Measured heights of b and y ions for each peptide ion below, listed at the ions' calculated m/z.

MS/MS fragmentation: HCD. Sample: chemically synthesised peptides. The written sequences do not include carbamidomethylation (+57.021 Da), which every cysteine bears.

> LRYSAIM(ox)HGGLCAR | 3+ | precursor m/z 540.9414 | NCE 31
```text
175.119 9 (y1)
217.132 1 (b3^2+)
246.156 1 (y2)
270.192 3 (b2)
296.166 1 (b5^2+)
352.708 2 (b6^2+)
385.690 40 (y7^2+)
406.187 6 (y3)
426.226 5 (b7^2+)
459.208 9 (y8^2+)
494.755 9 (b8^2+)
515.750 2 (y9^2+)
519.271 7 (y4)
520.288 100 (b4)
523.266 10 (b9^2+)
551.268 1 (y10^2+)
551.777 5 (b10^2+)
576.292 28 (y5)
591.325 29 (b5)
608.319 3 (b11^2+)
633.314 92 (y6)
676.316 3 (y12^2+)
688.334 1 (b12^2+)
704.409 40 (b6)
723.853 1 (b13^2+)
770.373 35 (y7)
851.444 21 (b7)
917.408 2 (y8)
```

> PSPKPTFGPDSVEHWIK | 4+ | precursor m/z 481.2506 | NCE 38
```text
147.113 100 (y1)
185.092 66 (b2)
195.117 3 (y4^3+)
254.150 6 (b5^2+)
260.197 25 (y2)
292.171 10 (y4^2+)
370.857 4 (y9^3+)
406.719 6 (b8^2+)
410.240 4 (b4)
446.276 48 (y3)
507.256 4 (y8^2+)
555.783 17 (y9^2+)
556.275 16 (b11^2+)
583.335 34 (y4)
657.828 5 (y11^2+)
712.378 33 (y5)
811.446 6 (y6)
812.430 11 (b8)
898.478 16 (y7)
1013.505 17 (y8)
1110.558 11 (y9)
1111.542 6 (b11)
1167.579 13 (y10)
```

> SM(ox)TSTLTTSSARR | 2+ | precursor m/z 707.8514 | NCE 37
```text
175.119 100 (y1)
235.075 38 (b2)
496.778 19 (y9^2+)
540.294 30 (y10^2+)
590.818 35 (y11^2+)
778.417 39 (y7)
891.501 20 (y8)
```

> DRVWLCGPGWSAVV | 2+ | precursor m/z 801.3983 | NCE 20
```text
118.086 1 (y1)
217.155 31 (y2)
272.135 4 (b2)
288.192 4 (y3)
371.204 7 (b3)
375.224 8 (y4)
444.213 1 (b7^2+)
521.250 1 (b9^2+)
557.283 18 (b4)
561.303 1 (y5)
614.290 35 (b10^2+)
657.806 21 (b11^2+)
670.367 31 (b5)
693.325 63 (b12^2+)
715.377 8 (y7)
742.859 100 (b13^2+)
772.399 16 (y8)
830.398 26 (b6)
887.419 11 (b7)
932.429 13 (y9)
1041.493 8 (b9)
1045.514 8 (y10)
1227.573 21 (b10)
1231.593 2 (y11)
1314.605 9 (b11)
1330.661 1 (y12)
1385.642 31 (b12)
1484.710 2 (b13)
```

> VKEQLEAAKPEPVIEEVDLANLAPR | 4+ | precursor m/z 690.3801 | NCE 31
```text
175.119 13 (y1)
228.171 6 (b2)
272.172 63 (y2)
285.672 2 (y5^2+)
343.209 76 (y3)
357.213 4 (b3)
377.732 3 (y7^2+)
456.293 30 (y4)
484.780 3 (y9^2+)
485.272 5 (b4)
511.628 4 (b14^3+)
554.642 5 (b15^3+)
570.336 100 (y5)
597.656 5 (b16^3+)
598.356 11 (b5)
612.335 10 (b11^2+)
630.679 4 (b17^3+)
630.683 4 (y17^3+)
641.373 90 (y6)
660.862 6 (b12^2+)
669.021 3 (b18^3+)
710.396 63 (b13^2+)
727.398 11 (b6)
754.457 27 (y7)
766.938 57 (b14^2+)
768.425 5 (y14^2+)
798.436 8 (b7)
806.104 8 (b22^3+)
831.459 53 (b15^2+)
832.946 6 (y15^2+)
869.473 76 (b8)
869.484 76 (y8)
895.980 73 (b16^2+)
945.515 9 (b17^2+)
945.520 9 (y17^2+)
968.552 13 (y9)
997.568 9 (b9)
1003.028 89 (b18^2+)
1059.570 8 (b19^2+)
1095.089 9 (b20^2+)
1097.595 7 (y10)
1152.110 9 (b21^2+)
1223.663 5 (b11)
1226.638 3 (y11)
1419.784 4 (b13)
```

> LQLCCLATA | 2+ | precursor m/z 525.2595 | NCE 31
```text
191.103 100 (y2)
242.150 54 (b2)
355.234 13 (b3)
515.265 17 (b4)
675.295 51 (b5)
788.379 21 (b6)
859.416 16 (b7)
```

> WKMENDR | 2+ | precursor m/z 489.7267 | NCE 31
```text
175.119 15 (y1)
288.136 1 (b4^2+)
290.146 1 (y2)
315.182 6 (b2)
396.687 16 (y6^2+)
404.189 6 (y3)
446.222 4 (b3)
533.231 17 (y4)
664.272 100 (y5)
792.367 16 (y6)
```

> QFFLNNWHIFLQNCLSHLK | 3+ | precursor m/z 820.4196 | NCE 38
```text
147.113 36 (y1)
260.197 29 (y2)
276.134 38 (b2)
397.256 57 (y3)
423.203 27 (b3)
484.288 72 (y4)
500.256 7 (y8^2+)
597.372 29 (y5)
755.403 19 (y12^2+)
757.403 34 (y6)
871.445 55 (y7)
905.464 8 (y14^2+)
999.504 35 (y8)
1112.588 40 (y9)
1259.656 100 (y10)
1372.741 35 (y11)
1509.799 20 (y12)
```

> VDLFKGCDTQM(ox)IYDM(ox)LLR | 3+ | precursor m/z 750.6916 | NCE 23
```text
175.119 17 (y1)
215.103 17 (b2)
288.203 9 (y2)
328.187 12 (b3)
401.287 5 (y3)
413.710 11 (y6^2+)
468.218 1 (b8^2+)
470.252 7 (y7^2+)
475.255 7 (b4)
518.742 6 (b9^2+)
543.770 25 (y8^2+)
548.323 8 (y4)
582.771 23 (b10^2+)
603.350 4 (b5)
607.799 12 (y9^2+)
656.289 78 (b11^2+)
658.323 6 (y10^2+)
660.372 2 (b6)
663.349 35 (y5)
712.831 19 (b12^2+)
715.836 2 (y11^2+)
794.363 4 (b13^2+)
795.852 1 (y12^2+)
820.402 5 (b7)
824.362 6 (y13^2+)
826.413 100 (y6)
851.876 3 (b14^2+)
888.410 7 (y14^2+)
925.394 2 (b15^2+)
935.429 8 (b8)
939.497 40 (y7)
961.944 14 (y15^2+)
981.936 3 (b16^2+)
1018.486 18 (y16^2+)
1036.477 11 (b9)
1038.478 4 (b17^2+)
1076.000 9 (y17^2+)
1086.532 24 (y8)
1164.535 12 (b10)
1214.591 2 (y9)
1311.571 8 (b11)
1424.655 3 (b12)
```

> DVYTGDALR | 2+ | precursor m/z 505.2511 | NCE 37
```text
175.119 28 (y1)
215.103 23 (b2)
288.203 4 (y2)
316.672 1 (y6^2+)
359.240 56 (y3)
378.166 2 (b3)
474.267 8 (y4)
479.214 1 (b4)
531.289 69 (y5)
632.336 100 (y6)
795.400 100 (y7)
```